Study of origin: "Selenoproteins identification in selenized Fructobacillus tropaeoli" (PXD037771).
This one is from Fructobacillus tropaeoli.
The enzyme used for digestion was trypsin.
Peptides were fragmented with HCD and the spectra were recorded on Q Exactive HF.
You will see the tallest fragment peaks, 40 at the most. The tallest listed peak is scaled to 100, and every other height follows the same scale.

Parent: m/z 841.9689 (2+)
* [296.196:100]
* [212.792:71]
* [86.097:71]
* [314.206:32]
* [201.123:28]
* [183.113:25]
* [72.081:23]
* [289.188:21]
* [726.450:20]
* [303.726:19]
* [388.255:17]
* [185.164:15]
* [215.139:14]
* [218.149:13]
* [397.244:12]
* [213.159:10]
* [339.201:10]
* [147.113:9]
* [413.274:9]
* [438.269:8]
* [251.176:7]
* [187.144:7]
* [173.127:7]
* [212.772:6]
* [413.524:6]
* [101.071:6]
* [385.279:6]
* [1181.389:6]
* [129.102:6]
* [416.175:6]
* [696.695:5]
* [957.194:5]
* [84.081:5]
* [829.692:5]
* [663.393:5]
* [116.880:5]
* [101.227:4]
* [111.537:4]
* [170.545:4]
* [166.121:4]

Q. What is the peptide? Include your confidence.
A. VTLVTADQEPIQVAAK - 0.99

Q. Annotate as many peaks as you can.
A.
147.113 y1
218.149 y2
289.188 y3
388.255 y4
726.450 y7
201.123 b2
314.206 b3
413.274 b4
129.102 y1-18
183.113 b2-18
296.196 b3-18
173.127 a2
385.279 a4
185.164 int. LV-28
187.144 int. TL-28
213.159 int. LV
215.139 int. TL
339.201 int. PIQ
416.175 int. TADQ
438.269 int. PIQV
72.081 V immonium
84.081 K-17 immonium
86.097 L/I immonium
101.071 Q immonium

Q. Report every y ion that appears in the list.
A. y1, y2, y3, y4 and y7.

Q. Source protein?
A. Coenzyme A biosynthesis bifunctional protein CoaBC (coaBC, A0A3F3GZL4), residues 376 to 391.

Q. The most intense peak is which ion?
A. At m/z 296.196: b3-18, corresponding to the first 3 residues (VTL), charge 1+ after loss of water.

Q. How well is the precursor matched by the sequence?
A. Theoretical m/z = 841.9698, thus error = -1.1 ppm.